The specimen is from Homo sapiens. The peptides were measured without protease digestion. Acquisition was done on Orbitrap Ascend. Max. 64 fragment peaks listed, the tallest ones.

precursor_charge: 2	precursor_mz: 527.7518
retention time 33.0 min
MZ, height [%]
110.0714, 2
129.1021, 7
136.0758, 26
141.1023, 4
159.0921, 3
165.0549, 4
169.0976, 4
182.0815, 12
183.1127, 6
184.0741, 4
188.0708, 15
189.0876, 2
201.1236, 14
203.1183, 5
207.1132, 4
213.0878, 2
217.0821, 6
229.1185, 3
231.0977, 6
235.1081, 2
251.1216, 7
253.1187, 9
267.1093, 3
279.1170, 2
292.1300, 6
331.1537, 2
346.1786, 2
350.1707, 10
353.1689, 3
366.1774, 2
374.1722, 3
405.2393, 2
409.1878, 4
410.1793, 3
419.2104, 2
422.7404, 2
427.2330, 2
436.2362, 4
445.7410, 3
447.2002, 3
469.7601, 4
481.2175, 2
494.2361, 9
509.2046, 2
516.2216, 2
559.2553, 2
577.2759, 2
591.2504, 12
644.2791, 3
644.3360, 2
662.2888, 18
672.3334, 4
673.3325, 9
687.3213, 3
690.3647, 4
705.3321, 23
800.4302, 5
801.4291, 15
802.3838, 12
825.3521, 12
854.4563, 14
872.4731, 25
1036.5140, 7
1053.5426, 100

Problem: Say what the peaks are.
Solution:
  110.0714 imm H
  136.0758 imm Y
  182.0815 y(1)
  235.1081 y(2)-H2O
  253.1187 y(2)
  331.1537 b(3)-H2O
  350.1707 y(3)
  353.1689 b(6)^2
  366.1774 int(HEV)
  494.2361 int(HEVQ)
  577.2759 b(5)
  687.3213 b(6)-H2O
  705.3321 b(6)
  802.3838 b(7)

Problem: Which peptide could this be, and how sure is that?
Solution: NPHEVQPAY 0.99

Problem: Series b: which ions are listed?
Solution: b5, b6 and b7.

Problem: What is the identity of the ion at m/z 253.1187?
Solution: m/z 253.1187 corresponds to y(2), i.e. the last 2 residues (AY), charge 1+.

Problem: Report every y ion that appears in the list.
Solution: y1, y2 and y3.